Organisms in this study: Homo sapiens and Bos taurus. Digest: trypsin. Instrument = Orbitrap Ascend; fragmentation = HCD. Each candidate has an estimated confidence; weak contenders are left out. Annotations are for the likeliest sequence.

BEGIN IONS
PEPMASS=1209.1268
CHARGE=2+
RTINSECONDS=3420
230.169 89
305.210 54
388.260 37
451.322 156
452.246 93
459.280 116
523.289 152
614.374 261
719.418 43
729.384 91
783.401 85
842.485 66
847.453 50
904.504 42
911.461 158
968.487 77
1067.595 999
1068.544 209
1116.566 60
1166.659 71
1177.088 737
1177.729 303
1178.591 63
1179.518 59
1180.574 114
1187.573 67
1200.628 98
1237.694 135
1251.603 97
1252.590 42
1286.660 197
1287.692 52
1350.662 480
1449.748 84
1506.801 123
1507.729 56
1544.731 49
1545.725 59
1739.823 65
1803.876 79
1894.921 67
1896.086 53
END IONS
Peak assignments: 451.32 = y1+, 614.37 = y2+, 842.49 = y4+, 1067.60 = y7+, 1166.66 = y8+, 1237.69 = y9+, 1506.80 = y12+, 452.25 = b1+, 523.29 = b2+, 783.40 = b4+, 911.46 = b5+, 968.49 = b6+, 1180.57 = b8+, 1251.60 = b9+, 1350.66 = b10+, 1803.88 = b15+, 847.45 = b5-CH4SO+, 1286.66 = b10-CH4SO+, 1200.63 = parent-NH3++, 305.21 = intact tag
Ranked matches:
- (+304.21)-M(+15.99)APYQGPDAVPGALDYK(+304.21) [99%]
Mods: a TMTpro tag on the N-terminus, oxidation on M1 and a TMTpro tag on K17
Molecular formula: C97[13C]14H171N21[15N]4O32S
Calculated monoisotopic mass: 2416.2594 Da
Share of listed intensity explained: 59%
Bond coverage: 11 of 16
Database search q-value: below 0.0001